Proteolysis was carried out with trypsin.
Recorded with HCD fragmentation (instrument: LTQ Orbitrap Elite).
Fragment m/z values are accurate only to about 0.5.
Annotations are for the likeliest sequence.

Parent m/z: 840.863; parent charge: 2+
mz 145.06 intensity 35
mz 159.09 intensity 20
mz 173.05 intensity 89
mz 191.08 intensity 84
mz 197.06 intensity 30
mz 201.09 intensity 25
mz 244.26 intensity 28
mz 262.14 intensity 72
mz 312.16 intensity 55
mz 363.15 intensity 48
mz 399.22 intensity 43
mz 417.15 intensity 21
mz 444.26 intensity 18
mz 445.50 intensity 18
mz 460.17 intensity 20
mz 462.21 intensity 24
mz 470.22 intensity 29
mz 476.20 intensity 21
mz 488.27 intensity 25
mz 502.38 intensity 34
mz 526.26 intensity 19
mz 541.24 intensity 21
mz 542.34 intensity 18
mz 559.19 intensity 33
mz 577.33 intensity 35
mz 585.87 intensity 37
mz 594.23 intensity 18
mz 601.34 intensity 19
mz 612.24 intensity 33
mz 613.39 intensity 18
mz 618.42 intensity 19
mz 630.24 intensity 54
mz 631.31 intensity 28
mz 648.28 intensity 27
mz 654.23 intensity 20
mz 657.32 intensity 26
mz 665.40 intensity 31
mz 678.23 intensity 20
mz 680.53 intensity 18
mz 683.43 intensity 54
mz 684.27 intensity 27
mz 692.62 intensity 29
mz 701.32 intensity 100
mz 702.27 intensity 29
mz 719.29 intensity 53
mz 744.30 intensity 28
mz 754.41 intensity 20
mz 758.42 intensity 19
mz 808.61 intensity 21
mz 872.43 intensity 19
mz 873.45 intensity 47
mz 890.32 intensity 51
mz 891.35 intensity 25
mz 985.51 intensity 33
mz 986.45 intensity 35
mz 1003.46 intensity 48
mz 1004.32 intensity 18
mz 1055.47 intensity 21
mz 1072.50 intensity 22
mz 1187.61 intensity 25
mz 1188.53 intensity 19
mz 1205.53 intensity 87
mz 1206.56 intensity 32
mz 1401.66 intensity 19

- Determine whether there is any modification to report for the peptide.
  No, nothing to report.

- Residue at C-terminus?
  The residue is aspartate (D).

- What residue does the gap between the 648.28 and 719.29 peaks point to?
  For a gap of 71.01, the match is alanine (A), with residue mass 71.04.

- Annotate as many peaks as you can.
  159.09 b2
191.08 y2
262.14 y3
363.15 y4
444.26 b5-H2O
462.21 b5
476.20 y5
559.19 b6-H2O
577.33 b6
630.24 b7-H2O
631.31 b7-H2O M+1
648.28 b7
678.23 y7
701.32 b8-H2O
702.27 b8-H2O M+1
719.29 b8
872.43 b10-H2O
890.32 b10
891.35 b10 M+1
986.45 b11-NH3
1003.46 b11
1004.32 b11 M+1
1072.50 b12-H2O
1205.53 b13
1206.56 b13 M+1
1401.66 b15-H2O

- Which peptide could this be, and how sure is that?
  TGTSDDAAGNLSDLTAGD, 99%